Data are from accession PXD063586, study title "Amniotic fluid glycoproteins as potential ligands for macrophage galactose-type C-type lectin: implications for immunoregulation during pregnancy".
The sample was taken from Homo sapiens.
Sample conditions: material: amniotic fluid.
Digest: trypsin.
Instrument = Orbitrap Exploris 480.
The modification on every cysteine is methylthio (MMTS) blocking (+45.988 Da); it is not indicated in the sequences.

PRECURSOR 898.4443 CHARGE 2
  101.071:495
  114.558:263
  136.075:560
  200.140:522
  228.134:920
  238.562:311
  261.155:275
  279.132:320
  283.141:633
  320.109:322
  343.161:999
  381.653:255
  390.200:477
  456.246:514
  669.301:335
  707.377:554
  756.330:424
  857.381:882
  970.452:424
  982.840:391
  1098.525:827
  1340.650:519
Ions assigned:
y7 669.301
y8 756.330
y9 857.381
y10 970.452
y12 1098.525
y14 1340.650
b2 228.134
b3 343.161
b4 456.246
a2 200.140
imm(Q) 101.071
Best hit: NLDILEGAITSAADQGAH, probability 90%
Modifications: none; Chemical formula: C75H122N22O29; Theoretical neutral mass: 1794.8748 Da; Mass error: -0.4 ppm; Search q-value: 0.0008; Protein's organism: Homo sapiens; Observed mass: 1794.874 Da; Termini: one end was not made by the enzyme; Order not shown by the fragments: N1-L2, L5-E6, G7-A8, A12-H18